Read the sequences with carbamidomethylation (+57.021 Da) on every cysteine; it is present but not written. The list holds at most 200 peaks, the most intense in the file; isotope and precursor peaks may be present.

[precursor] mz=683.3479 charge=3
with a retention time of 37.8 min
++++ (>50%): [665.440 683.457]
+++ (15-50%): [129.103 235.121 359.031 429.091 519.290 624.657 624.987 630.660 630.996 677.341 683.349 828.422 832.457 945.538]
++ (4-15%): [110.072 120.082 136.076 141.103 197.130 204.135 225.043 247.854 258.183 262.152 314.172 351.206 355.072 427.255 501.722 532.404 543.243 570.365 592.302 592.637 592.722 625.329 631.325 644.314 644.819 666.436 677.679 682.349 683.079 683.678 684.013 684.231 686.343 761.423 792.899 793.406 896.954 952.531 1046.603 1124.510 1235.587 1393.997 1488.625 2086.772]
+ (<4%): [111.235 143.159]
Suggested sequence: ASPHAGQESHTLALEPAFGK
Estimated confidence: very strong, 99%
Modifications: none
Share of listed intensity explained: 46%
Source protein: T-complex protein 10A homolog 1 (TCP10L, Q8TDR4)
Protein positions: 109-128
Organism: Homo sapiens
Stretches of unproven order: A1-S2, G6-H10, L14-E15, P16-A17, G19-K20
Fragment assignments: 677.34 [prec-H2O 3+], 519.29 [y5], 683.35 [prec 3+], 630.66 [y18 3+], 945.54 [y9], 129.10 [y1-H2O], 828.42 [y16 2+], 832.46 [y8], 631.00 [y18 3+ isotope], 631.33 [y18 3+ 2nd isotope], 684.01 [prec 3+ 2nd isotope], 896.95 [y17 2+], 110.07 [H immonium], 677.68 [prec-H2O 3+ isotope], 761.42 [y7], 792.90 [y15 2+], 683.68 [prec 3+ isotope], 204.14 [y2], 1046.60 [y10], 120.08 [F immonium], 644.31 [b13 2+], 644.82 [b13 2+ isotope], 793.41 [y15 2+ isotope], 543.24 [b11-H2O 2+], 427.26 [int(LALE)], 501.72 [b10 2+], 314.17 [int(ALE)], 351.21 [y3]

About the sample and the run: The sample was prepared from Homo sapiens. How were the ions fragmented? By HCD.